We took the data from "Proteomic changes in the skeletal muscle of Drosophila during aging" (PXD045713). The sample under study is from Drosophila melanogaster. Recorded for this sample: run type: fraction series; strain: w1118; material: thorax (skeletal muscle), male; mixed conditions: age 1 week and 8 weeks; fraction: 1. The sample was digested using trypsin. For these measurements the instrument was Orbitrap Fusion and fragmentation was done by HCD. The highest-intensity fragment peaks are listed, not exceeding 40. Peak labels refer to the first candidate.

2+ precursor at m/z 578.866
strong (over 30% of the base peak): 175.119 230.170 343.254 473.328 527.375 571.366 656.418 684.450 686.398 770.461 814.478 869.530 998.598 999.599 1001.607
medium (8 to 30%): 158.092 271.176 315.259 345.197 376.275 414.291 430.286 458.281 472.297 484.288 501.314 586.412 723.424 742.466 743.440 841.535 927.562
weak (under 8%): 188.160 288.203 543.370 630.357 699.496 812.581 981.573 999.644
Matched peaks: 175.119 [y1] | 288.203 [y2] | 501.314 [y4] | 630.357 [y5] | 743.440 [y6] | 814.478 [y7] | 343.254 [b1] | 414.291 [b2] | 527.375 [b3] | 656.418 [b4] | 770.461 [b5] | 869.530 [b6] | 158.092 [y1-NH3] | 271.176 [y2-NH3] | 484.288 [y4-NH3] | 315.259 [a1] | 742.466 [a5] | 841.535 [a6] | 230.170 [tag ion]
Sequence: (+229.16)-LALENVIR [confident]
Modifications: a TMT 6/10/11-plex tag on the N-terminus
Observed mass: 1155.717 Da